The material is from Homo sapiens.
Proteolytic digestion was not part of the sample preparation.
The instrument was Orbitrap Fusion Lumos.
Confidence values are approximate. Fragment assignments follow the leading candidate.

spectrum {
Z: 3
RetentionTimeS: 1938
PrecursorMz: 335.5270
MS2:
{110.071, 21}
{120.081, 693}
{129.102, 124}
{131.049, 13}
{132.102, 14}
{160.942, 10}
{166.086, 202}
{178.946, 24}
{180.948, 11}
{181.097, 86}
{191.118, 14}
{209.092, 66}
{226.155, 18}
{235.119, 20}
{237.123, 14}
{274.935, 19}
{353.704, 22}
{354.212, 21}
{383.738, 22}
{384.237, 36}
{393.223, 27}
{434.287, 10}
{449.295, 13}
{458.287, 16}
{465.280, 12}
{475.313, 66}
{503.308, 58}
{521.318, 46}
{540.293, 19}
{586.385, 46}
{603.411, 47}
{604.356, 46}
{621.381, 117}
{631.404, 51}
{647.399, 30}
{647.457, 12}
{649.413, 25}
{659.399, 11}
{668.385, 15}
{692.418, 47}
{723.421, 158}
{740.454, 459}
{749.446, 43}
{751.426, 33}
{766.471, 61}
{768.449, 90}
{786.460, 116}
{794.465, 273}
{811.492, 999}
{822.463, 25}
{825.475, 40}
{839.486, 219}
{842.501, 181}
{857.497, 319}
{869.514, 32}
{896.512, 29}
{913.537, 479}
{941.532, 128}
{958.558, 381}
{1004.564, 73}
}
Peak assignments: y1 +F = 166.086 | y2 +A = 237.123 | y4 +RF = 540.293 | y5 +K = 668.385 | b2 +(pyro)-QP = 209.092 | b4 +KK = 465.280 | b5 +R = 621.381 | b6 +F = 768.449 | b7 +A = 839.486 | b5-NH3 = 604.356 | b6-NH3 = 751.426 | b7-NH3 = 822.463 | a2 = 181.097 | a6 = 740.454 | a7 = 811.492 | parent = 1004.564 | internal-KRFA = 503.308 | F immonium = 120.081
Ranked matches:
  (pyro)-QPKKRFAF 99%
Chemical formula: C49H73N13O10
Matched intensity: 51%
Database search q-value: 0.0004
Species: Homo sapiens